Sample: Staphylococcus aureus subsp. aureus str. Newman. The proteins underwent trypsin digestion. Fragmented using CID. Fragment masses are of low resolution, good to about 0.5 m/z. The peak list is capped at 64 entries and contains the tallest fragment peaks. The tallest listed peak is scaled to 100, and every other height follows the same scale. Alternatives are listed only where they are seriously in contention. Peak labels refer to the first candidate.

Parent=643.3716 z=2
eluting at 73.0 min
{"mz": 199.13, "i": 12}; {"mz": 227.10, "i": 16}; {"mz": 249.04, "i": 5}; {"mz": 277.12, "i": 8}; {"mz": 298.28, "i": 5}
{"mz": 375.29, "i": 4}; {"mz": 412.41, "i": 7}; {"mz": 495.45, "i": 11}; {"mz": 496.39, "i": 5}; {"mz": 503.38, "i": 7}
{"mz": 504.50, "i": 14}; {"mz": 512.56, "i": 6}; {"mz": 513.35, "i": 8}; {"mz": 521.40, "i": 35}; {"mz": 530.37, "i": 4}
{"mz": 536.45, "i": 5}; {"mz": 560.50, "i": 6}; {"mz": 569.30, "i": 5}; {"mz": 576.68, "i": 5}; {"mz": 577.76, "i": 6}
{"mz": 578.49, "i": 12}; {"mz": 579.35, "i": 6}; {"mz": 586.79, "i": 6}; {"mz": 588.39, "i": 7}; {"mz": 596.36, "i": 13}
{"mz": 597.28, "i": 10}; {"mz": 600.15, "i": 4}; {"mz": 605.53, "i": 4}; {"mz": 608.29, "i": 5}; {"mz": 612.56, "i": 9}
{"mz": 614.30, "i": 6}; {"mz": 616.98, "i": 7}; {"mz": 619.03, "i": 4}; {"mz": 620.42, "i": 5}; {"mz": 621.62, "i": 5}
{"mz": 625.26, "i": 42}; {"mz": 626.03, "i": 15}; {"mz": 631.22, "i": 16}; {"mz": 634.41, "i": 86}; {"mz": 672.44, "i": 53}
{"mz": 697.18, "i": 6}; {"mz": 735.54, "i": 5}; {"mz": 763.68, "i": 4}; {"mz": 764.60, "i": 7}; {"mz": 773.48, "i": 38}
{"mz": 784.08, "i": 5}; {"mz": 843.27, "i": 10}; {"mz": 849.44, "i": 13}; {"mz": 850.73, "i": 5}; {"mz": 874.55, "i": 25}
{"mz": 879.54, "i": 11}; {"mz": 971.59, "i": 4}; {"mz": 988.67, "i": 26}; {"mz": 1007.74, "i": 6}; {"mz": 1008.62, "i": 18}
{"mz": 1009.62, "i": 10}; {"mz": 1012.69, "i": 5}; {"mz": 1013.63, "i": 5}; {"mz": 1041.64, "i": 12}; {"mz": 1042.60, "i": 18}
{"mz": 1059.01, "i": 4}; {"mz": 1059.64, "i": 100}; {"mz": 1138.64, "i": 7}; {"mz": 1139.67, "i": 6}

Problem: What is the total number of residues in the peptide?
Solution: It contains 12 residues.

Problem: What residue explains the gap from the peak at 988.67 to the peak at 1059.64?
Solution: Observed difference: 70.97. Matching residue: alanine (A). Residue mass: 71.04.

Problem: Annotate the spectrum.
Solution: 672.44 (y6), 773.48 (y7), 874.55 (y8), 988.67 (y9), 1059.64 (y10), 530.37 (y10^2), 227.10 (b2), 298.28 (b3), 412.41 (b4), 513.35 (b5), 614.30 (b6), 1139.67 (b11), 971.59 (y9-NH3), 1041.64 (y10-H2O), 1042.60 (y10-NH3), 521.40 (y10-H2O^2), 596.36 (b6-H2O), 1008.62 (b10-H2O), 199.13 (a2), 634.41 (parent-H2O^2), 1009.62 (b10-H2O M+1)

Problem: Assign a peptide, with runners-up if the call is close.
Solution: IIANTTPSDLLK
Reliability: 99%
Lower-ranked matches: none in contention